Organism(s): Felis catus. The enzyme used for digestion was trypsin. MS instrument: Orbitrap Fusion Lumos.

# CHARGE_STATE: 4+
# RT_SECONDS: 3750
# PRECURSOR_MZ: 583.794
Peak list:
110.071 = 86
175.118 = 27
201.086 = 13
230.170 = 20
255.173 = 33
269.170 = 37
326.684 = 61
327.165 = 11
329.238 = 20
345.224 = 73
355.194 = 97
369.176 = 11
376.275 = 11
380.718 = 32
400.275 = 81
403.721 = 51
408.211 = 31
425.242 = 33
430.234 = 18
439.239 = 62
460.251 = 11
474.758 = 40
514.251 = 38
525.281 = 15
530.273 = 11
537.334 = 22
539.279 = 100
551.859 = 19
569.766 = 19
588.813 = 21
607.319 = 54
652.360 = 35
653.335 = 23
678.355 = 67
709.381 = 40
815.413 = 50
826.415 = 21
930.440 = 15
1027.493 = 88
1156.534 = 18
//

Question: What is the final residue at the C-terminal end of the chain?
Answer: Arginine, written R.

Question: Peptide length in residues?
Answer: Number of residues: 20.

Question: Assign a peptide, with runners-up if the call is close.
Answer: [+229.1629]-VAHDGPAAEVEPDHAFDGLR, probability 0.99

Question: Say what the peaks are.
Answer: 110.071 -> imm(H), 175.118 -> y_1+, 201.086 -> internal-AE, 230.170 -> tag ion, 269.170 -> b_3++, 326.684 -> b_4++, 329.238 -> b_1+, 345.224 -> y_3+, 355.194 -> b_5++, 369.176 -> internal-PAAE, 400.275 -> b_2+, 403.721 -> b_6++, 408.211 -> y_7++, 430.234 -> b_7-H2O++, 439.239 -> b_7++, 460.251 -> y_4+, 474.758 -> b_8++, 514.251 -> y_9++, 530.273 -> b_9-H2O++, 537.334 -> b_3+, 539.279 -> b_9++, 569.766 -> y_10-H2O++, 588.813 -> b_10++, 607.319 -> y_5+, 652.360 -> b_4+, 653.335 -> b_11++, 678.355 -> y_6+, 709.381 -> b_5+, 815.413 -> y_7+, 930.440 -> y_8+, 1027.493 -> y_9+, 1156.534 -> y_10+

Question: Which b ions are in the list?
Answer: b1, b2, b3, b4, b5, b6, b7, b8, b9, b10 and b11.